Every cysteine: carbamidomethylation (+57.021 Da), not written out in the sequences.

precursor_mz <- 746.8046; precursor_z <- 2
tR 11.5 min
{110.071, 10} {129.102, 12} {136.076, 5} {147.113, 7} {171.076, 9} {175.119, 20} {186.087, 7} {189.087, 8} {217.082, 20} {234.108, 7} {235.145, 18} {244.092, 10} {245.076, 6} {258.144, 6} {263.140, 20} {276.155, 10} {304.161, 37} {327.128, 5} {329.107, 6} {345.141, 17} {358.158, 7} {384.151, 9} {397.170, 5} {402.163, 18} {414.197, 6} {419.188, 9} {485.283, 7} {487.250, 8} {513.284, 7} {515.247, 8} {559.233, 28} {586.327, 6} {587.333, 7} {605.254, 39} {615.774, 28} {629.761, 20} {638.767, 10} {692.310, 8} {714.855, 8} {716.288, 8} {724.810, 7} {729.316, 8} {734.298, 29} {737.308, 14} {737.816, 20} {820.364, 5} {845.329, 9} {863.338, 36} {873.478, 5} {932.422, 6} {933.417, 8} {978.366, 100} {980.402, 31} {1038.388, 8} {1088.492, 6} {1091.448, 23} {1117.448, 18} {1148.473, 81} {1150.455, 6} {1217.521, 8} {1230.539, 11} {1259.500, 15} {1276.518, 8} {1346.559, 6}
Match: TDQGLDEEGEDER - 0.99
Formula: C57H89N17O30; Calculated mass: 1491.5961 Da; Explained intensity: 60%; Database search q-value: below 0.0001; Protein match: Integrator complex subunit 1 (Ints1, Q6P4S8); Residues: 2019-2031; Observed mass: 1491.595 Da; Residues the ladder does not order: T1-D2, G9-E10
Assigned peaks:
ion	m/z
y1	175.119
int QG	186.087
a2	189.087
b2	217.082
int DQ	244.092
int DE	245.076
y2	304.161
b3-H2O	327.128
b3	345.141
int LDE	358.158
b4-H2O	384.151
b4	402.163
int DQGL	414.197
y3	419.188
a5	487.250
b5	515.247
y5	605.254
y11-H2O²⁺	629.761
y11²⁺	638.767
y6-H2O	716.288
y6	734.298
y7-H2O	845.329
y7	863.338
y8	978.366
y9	1091.448
y10	1148.473
y11-NH3	1259.500
y11	1276.518
Likely co-fragmented peptide: YVLHCQGTEEEK (2+, m/z 746.84): y1 147.113, b2 263.140, y2 276.155, b4 513.284, y6 692.310, y7 820.364, y8 980.402, b10 1217.521, y10 1230.539

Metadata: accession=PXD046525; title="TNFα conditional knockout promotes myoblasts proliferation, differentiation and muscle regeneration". The specimen is from Mus musculus. Conditions of this sample: material: primary myoblasts; genotype: floxed control (Tnf flox); time: 2 days differentiation; extract: nuclear protein fraction. Protease: trypsin. Mass spectrometer: Orbitrap Exploris 480. Fragmentation method: HCD.